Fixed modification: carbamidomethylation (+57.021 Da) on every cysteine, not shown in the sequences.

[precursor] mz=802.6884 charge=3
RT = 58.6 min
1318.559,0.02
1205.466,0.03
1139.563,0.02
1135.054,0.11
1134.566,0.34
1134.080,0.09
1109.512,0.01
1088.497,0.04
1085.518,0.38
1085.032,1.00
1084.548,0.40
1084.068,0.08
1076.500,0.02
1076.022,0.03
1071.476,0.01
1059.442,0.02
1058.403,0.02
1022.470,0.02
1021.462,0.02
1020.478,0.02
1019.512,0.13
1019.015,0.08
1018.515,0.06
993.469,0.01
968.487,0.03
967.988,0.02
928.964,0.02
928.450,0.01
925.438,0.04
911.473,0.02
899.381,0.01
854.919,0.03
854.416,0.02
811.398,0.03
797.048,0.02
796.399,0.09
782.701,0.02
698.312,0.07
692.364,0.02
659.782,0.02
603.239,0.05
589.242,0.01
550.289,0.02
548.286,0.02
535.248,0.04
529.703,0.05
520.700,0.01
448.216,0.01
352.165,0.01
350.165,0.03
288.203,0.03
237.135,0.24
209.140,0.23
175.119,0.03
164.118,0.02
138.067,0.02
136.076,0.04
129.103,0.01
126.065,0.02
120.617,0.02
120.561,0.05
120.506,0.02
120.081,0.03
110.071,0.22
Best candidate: CHEHYTTEFLYNLYSSEGR
Probability correct: 0.99
Other possibilities: none
Molecular formula: C106H148N28O35S; Explained intensity: 16%; Bonds covered: 9 of 18; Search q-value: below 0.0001; Protein's organism: Mus musculus; Precursor neutral mass: 2405.043 Da; Order taken from the database: C1-E8, S16-G18
Fragment ions:
* 110.071 = immonium H
* 120.081 = immonium F
* 136.076 = immonium Y
* 175.119 = y1
* 448.216 = y4
* 520.700 = b8-H2O^2
* 529.703 = b8^2
* 535.248 = y5
* 603.239 = b9^2
* 659.782 = b10^2
* 698.312 = y6
* 811.398 = y7
* 925.438 = y8
* 1058.403 = b8
* 1071.476 = y9-NH3
* 1088.497 = y9
* 1205.466 = b9
* 1318.559 = b10

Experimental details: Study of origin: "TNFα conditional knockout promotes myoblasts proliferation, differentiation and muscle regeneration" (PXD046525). Taxonomy: Mus musculus. The sample: material: primary myoblasts; genotype: floxed control (Tnf flox); time: 2 days differentiation; extract: cytoplasmic protein fraction. Digestion was done with trypsin. Note that the data were acquired on Orbitrap Exploris 480 with HCD fragmentation.